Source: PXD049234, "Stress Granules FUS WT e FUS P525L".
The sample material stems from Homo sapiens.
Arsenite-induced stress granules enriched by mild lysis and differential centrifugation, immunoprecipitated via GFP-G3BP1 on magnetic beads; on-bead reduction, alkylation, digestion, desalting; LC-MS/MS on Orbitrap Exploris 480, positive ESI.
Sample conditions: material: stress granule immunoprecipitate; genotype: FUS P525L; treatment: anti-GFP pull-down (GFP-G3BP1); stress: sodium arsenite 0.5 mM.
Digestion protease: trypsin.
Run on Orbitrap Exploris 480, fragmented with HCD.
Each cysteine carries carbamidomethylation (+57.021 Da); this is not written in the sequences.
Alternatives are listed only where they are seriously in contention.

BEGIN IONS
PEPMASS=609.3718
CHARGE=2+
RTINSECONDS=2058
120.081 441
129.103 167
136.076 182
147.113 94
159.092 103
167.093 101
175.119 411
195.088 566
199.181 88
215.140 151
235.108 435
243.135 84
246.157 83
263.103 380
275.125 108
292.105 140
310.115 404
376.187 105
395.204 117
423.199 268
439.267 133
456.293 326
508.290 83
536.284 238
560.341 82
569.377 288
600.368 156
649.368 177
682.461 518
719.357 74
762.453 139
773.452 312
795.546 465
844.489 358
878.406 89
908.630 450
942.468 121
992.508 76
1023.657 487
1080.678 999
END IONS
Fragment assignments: {"y1": 175.119, "y4": 456.293, "y5": 569.377, "y6": 682.461, "y7": 795.546, "y8": 908.630, "y9": 1023.657, "y10": 1080.678, "b2": 195.088, "b3": 310.115, "b4": 423.199, "b5": 536.284, "b6": 649.368, "b7": 762.453, "y4-NH3": 439.267, "b3-H2O": 292.105, "a2": 167.093, "a4": 395.204, "a5": 508.290, "parent-H2O^2+": 600.368}
Candidates, best first: {"HGDLLLLPALR": "99%"}
Molecular formula: C56H96N16O14
Calculated monoisotopic mass: 1216.7292 Da
Precursor mass error: -0.1 ppm
Explained intensity: 65%
Bond coverage: 8 of 10
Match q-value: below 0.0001
Organism: Homo sapiens
Precursor neutral mass: 1216.729 Da
Apparently also in the isolation window: DFLAGGVAAAISK, 2+, precursor 610.34. Ions: y1 147.113, b2 263.103, b3 376.187, y6 560.341, y9 773.452, y10 844.489